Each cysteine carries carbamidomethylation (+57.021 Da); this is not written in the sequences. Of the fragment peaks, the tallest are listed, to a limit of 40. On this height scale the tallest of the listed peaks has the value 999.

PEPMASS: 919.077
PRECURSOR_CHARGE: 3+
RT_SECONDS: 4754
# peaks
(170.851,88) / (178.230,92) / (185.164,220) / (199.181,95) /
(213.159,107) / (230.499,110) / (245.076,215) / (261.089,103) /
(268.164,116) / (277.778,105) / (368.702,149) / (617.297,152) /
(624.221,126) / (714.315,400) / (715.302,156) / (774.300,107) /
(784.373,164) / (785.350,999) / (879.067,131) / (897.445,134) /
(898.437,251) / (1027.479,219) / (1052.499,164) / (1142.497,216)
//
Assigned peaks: 185.164 -> a2 | 213.159 -> b2 | 245.076 -> internal-ED | 261.089 -> internal-ME | 617.297 -> y5 | 714.315 -> y6 | 785.350 -> y7 | 898.437 -> y8 | 1027.479 -> y9 | 1142.497 -> y10
Top hit: LVDYDFTAAMEDELDEIAN[-17.0265]GQEQR
Posterior probability: 40%
Close rivals: something unlisted (60%)

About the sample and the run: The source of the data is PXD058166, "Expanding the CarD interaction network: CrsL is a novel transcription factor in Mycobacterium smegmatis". Sample source (organism): Mycolicibacterium smegmatis. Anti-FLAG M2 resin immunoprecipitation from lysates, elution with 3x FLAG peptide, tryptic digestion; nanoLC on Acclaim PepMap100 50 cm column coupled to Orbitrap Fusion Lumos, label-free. The sample: material: cells; genotype: CarD-FLAG; treatment: anhydrotetracycline induction; dose: 1 ng/mL anhydrotetracycline; time: exponential phase (6 h); medium: Middlebrook 7H9 with 0.2% glycerol and 0.05% Tween 80; extract: anti-FLAG immunoprecipitation eluate. Proteolytic enzyme: trypsin. Precursors were fragmented using HCD; instrument: Orbitrap Fusion Lumos.